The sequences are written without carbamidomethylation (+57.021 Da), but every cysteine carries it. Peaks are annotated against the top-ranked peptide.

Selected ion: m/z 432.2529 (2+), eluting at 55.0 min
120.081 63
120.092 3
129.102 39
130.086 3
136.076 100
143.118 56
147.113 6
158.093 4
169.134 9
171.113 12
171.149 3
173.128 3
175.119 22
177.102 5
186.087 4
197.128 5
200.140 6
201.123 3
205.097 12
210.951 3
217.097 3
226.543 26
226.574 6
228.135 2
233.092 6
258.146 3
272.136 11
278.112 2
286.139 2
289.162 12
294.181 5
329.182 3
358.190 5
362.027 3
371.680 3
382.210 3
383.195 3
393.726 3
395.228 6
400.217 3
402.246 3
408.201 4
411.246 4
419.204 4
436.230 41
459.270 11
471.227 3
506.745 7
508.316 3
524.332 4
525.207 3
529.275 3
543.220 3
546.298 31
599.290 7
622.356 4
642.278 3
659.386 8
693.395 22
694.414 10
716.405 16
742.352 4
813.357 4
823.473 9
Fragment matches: Imm-F (120.081), y1-H2O (129.102), y1-NH3 (130.086), a2 (143.118), y1 (147.113), b2 (171.113), y2 (294.181), internal NLT (329.182), y3 (395.228), internal ANLT (400.217), y4 (508.316), y5 (622.356), y6 (693.395)
Shortlist:
1. GIANLTFK (confidence 90%)
Monoisotopic mass: 862.4913 Da
Precursor mass error: -0.0 ppm
Explained intensity: 33%
Bond coverage: 6 of 7
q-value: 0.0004
Protein: Uncharacterized protein (Ferpe_1343, H9UD27)
Taxon: Fervidobacterium pennivorans
Precursor neutral mass: 862.491 Da
Order not fixed by the main ion series: G1-I2

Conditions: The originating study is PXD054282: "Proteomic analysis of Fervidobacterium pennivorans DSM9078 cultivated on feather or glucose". Derived from Fervidobacterium pennivorans DSM 9078. Experimental condition: strain: DSM 9078; genome: CP003260. Protease: trypsin. Spectra were acquired on Orbitrap Exploris 480.